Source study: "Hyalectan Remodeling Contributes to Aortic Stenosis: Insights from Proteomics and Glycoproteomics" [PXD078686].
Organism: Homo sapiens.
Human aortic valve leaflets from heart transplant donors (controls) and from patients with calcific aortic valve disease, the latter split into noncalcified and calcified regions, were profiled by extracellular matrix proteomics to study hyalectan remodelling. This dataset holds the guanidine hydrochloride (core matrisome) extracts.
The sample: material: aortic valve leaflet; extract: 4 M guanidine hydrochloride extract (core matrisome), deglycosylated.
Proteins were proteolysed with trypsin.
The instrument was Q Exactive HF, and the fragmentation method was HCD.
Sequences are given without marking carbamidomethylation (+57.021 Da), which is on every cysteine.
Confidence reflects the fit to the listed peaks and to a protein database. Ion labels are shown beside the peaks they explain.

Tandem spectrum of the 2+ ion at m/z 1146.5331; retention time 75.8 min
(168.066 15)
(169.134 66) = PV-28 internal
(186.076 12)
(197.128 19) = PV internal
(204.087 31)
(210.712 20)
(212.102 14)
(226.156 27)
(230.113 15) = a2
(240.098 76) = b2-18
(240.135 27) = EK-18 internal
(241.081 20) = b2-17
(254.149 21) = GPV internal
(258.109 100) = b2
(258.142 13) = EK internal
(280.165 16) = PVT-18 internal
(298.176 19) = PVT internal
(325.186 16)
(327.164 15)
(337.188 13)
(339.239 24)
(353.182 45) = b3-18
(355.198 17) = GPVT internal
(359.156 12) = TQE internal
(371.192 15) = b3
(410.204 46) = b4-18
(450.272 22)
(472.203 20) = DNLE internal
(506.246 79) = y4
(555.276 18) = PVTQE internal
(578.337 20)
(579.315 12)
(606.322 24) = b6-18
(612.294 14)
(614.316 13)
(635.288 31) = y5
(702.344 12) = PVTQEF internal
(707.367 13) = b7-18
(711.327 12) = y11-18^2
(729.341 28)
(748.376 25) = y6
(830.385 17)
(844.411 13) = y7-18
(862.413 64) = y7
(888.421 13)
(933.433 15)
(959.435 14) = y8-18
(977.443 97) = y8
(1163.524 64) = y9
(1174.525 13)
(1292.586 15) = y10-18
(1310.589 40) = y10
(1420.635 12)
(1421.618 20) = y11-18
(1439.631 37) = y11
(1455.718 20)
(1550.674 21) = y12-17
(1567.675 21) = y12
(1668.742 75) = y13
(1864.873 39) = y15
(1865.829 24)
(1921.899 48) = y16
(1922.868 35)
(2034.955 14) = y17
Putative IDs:
#1 EQLGPVTQEFWDNLEKETE - very high
Modified residues: none | Elemental formula: C101H150N24O37 | Bond coverage: 13 of 18 | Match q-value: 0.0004 | Protein: Apolipoprotein A-I (APOA1, P02647) | Measured neutral mass: 2291.052 Da | Residues the ladder does not order: E1-Q2, P5-V6, K16-E19